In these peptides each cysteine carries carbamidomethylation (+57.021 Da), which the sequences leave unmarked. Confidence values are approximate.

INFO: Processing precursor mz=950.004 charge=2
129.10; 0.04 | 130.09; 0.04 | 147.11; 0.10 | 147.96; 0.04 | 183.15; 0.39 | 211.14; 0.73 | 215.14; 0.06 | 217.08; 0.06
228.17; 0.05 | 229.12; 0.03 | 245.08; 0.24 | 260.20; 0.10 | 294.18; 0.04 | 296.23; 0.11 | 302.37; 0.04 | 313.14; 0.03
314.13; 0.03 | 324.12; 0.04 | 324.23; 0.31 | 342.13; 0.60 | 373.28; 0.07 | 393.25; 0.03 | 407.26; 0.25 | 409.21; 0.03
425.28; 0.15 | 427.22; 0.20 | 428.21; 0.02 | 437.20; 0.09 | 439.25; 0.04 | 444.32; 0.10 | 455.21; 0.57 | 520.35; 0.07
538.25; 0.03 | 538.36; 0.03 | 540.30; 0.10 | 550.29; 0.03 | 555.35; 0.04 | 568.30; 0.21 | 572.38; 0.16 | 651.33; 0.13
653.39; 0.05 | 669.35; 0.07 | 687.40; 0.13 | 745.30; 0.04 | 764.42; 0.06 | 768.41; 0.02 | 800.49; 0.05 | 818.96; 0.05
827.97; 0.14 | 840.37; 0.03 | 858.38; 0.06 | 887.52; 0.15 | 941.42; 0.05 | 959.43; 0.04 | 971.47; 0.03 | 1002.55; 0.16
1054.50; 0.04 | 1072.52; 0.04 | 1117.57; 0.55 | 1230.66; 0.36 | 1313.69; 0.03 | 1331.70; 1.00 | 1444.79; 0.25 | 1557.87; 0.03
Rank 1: DEPLITIDDSIDQALLK (confident, 99%)
Mods: none | Molecular formula: C83H139N19O31 | Intensity explained: 88% | Bond coverage: 15 of 16 | Measured neutral mass: 1897.993 Da | Residues the ladder does not order: D1-E2
Peak identities:
* 1331.70 = y12
* 211.14 = internal-PL
* 342.13 = b3
* 455.21 = b4
* 1117.57 = y10
* 183.15 = internal-PL-28
* 1230.66 = y11
* 324.23 = internal-PLI
* 1444.79 = y13
* 245.08 = b2
* 568.30 = b5
* 427.22 = a4
* 1002.55 = y9
* 572.38 = y5
* 887.52 = y8
* 425.28 = internal-PLIT
* 827.97 = y15^2
* 687.40 = y6
* 651.33 = b6-18
* 260.20 = y2
* 444.32 = y4
* 147.11 = y1
* 540.30 = a5
* 437.20 = b4-18
* 669.35 = b6
* 373.28 = y3
* 217.08 = a2
* 215.14 = internal-IT
* 764.42 = b7-18
* 653.39 = internal-PLITID
* 800.49 = y7
* 818.96 = y15-18^2
* 324.12 = b3-18
* 555.35 = y5-17
* 130.09 = y1-17
* 129.10 = y1-18
* 1313.69 = y12-18
* 1557.87 = y14
* 229.12 = internal-ID
* 314.13 = a3
* 538.36 = internal-PLITI
* 550.29 = b5-18
* 428.21 = internal-IDQA

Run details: The sample was prepared from Legionella pneumophila. The peptides result from digestion with trypsin. Fragmentation by HCD; spectra measured on Q Exactive.